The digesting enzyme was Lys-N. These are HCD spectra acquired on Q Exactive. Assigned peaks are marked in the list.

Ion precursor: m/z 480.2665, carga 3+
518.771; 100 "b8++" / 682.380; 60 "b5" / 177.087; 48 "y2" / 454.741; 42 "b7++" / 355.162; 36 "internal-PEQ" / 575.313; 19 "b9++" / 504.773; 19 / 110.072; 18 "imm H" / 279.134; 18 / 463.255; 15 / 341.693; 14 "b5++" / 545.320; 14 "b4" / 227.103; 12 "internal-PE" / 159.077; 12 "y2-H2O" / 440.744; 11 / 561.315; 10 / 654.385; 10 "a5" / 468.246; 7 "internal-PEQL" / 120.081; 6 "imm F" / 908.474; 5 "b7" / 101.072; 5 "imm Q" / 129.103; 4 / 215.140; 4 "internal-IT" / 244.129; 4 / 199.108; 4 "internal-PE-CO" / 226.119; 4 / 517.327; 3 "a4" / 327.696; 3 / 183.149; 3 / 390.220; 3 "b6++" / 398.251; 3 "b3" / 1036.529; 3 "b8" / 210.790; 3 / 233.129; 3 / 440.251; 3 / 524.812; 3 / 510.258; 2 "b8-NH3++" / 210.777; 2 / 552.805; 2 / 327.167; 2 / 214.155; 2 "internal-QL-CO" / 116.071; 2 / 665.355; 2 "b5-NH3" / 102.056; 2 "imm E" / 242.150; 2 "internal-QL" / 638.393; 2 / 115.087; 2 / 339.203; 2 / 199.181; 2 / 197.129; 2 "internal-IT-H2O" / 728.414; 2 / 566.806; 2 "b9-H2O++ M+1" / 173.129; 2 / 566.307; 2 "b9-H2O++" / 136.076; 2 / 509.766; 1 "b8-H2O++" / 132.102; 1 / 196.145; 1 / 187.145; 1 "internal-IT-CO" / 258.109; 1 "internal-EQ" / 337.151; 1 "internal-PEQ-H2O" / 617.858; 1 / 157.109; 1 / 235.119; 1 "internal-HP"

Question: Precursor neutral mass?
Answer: Multiplying (m/z − 1.00728) by 3 gives a neutral mass of 1437.778 Da.

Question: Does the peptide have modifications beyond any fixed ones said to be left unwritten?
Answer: Modifications to report: none.

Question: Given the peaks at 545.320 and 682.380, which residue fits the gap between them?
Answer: Delta = 137.060; match: histidine (H) (residue mass 137.059).

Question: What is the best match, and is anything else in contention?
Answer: RQLFHPEQLITG, probability 99%

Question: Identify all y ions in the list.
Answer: y2.

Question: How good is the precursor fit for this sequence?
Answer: By calculation the m/z is 480.2649, which means an error of +3.3 ppm.